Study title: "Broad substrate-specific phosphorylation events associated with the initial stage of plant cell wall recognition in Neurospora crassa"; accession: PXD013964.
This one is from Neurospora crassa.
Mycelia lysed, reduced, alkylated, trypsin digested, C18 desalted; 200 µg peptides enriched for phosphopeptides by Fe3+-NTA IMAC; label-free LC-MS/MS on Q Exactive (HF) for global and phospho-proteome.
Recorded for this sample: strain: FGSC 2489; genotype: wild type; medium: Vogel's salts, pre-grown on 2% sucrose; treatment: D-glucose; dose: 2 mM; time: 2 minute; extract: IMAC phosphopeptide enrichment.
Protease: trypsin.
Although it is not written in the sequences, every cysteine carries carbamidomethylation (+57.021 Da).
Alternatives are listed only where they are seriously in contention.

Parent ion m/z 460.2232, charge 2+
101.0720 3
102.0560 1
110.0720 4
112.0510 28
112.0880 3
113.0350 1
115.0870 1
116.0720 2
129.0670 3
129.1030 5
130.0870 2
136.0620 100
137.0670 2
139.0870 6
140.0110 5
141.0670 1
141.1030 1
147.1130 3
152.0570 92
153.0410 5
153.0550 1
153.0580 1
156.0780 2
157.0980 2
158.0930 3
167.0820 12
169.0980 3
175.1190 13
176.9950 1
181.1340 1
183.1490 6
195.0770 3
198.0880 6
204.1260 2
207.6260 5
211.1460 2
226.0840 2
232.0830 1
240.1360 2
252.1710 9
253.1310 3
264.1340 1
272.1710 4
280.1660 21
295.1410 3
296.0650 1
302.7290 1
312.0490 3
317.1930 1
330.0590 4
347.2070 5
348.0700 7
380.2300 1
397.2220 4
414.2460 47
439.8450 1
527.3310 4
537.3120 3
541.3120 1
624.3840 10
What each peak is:
* 175.1190 = y1 +R
* 317.1930 = y3 +AA
* 414.2460 = y4 +P
* 207.6260 = y4^2
* 527.3310 = y5 +I
* 624.3840 = y6 +P
* 129.0670 = b2 +GA
* 296.0650 = b3 +S[Phospho]
* 158.0930 = y1-NH3
* 397.2220 = y4-NH3
* 347.2070 = y7-H3PO4^2
* 198.0880 = b3-H3PO4
* 295.1410 = b4-H3PO4
* 101.0720 = a2
* 240.1360 = int PAA
* 112.0880 = imm(R-NH3)
Rank 1: GAS[Phospho]PIPAAR
How sure: confident, 99%
Modified residues: phosphorylation on S3; Chemical formula: C36H63N12O14P; Precursor mass error: -0.6 ppm; Explained intensity: 24%; Cleavages seen: 6 of 8; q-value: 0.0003; Species: Neurospora crassa; Order taken from the database: G1-A2